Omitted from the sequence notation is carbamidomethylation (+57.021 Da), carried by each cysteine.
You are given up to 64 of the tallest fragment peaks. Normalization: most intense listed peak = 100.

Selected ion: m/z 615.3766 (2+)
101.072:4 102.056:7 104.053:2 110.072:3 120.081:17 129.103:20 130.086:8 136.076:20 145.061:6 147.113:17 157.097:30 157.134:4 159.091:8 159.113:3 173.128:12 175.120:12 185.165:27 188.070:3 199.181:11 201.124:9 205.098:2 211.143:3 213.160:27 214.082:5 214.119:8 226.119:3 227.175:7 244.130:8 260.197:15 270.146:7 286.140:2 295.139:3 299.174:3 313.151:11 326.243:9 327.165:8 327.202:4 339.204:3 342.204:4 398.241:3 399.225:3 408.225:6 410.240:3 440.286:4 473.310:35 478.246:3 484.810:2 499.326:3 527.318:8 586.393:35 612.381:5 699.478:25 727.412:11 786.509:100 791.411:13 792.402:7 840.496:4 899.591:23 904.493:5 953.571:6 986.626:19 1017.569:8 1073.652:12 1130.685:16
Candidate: VGSSLSLLGGVIK
Certainty: 99%
Also possible: none
Modifications: none; Molecular formula: C55H100N14O17; Monoisotopic mass: 1228.7391 Da; Precursor error: -0.4 ppm; Bond coverage: 10 of 12; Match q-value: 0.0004; Protein match: Nucleoside diphosphate kinase, putative (Tb04.2L9.1240, Q581Q9); Protein positions: 65-77
Fragment matches:
| m/z | ion |
|---|---|
| 129.103 | a2 |
| 130.086 | y1-NH3 |
| 145.061 | GS internal |
| 147.113 | y1 |
| 157.097 | b2 |
| 173.128 | SL-CO internal |
| 185.165 | VI-CO internal |
| 199.181 | LL-CO internal |
| 201.124 | SL internal |
| 213.160 | VI internal |
| 214.119 | GGV internal |
| 226.119 | b3-H2O |
| 227.175 | LL internal |
| 244.130 | b3 |
| 260.197 | y2 |
| 313.151 | b4-H2O |
| 327.202 | LGGV internal |
| 473.310 | y5 |
| 484.810 | y10-H2O^2 |
| 586.393 | y6 |
| 699.478 | y7 |
| 786.509 | y8 |
| 899.591 | y9 |
| 986.626 | y10 |
| 1073.652 | y11 |
| 1130.685 | y12 |

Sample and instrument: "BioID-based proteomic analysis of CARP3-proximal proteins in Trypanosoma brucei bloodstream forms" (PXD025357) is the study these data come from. The sample derives from Trypanosoma brucei. The sample: material: cells; time: bloodstream form. The digestion used trypsin. Run on Q Exactive. These are deconvoluted peaks, so an ion of higher charge, the precursor included, can appear at its 1+ m/z.